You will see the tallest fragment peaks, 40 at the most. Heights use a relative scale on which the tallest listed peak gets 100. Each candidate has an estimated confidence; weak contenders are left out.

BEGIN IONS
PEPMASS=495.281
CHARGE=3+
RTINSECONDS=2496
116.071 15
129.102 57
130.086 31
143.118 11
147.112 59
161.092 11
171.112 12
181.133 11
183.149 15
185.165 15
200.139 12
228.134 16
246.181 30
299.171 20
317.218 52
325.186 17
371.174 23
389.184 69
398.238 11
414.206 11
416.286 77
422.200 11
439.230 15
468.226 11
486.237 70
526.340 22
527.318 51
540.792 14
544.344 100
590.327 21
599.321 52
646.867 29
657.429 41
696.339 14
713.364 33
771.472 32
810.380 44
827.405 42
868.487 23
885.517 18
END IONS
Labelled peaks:
ion	m/z
y5	544.344
y4	416.286
b4	486.237
b3	389.184
y1	147.112
y1-H2O	129.102
y3	317.218
b5	599.321
y5-NH3	527.318
b7-NH3	810.380
b7	827.405
y6	657.429
b6	713.364
y7	771.472
y1-NH3	130.086
y2	246.181
y8-NH3	868.487
b3-H2O	371.174
int QVA	299.171
y8	885.517
int PLN	325.186
int LN	228.134
int PLNN	439.230
b6-NH3	696.339
int LN-CO	200.139
int VA	171.112
b4-H2O	468.226
b7 2+	414.206
int VA-CO	143.118
int QVAV	398.238
Shortlist:
  KMEPLNNLQVAVK, 99%
Modifications: none
Calculated monoisotopic mass: 1482.8228 Da
Residues whose order the peaks leave open: K1-E3

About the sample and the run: Organism of origin: Homo sapiens. The fragmentation method was HCD.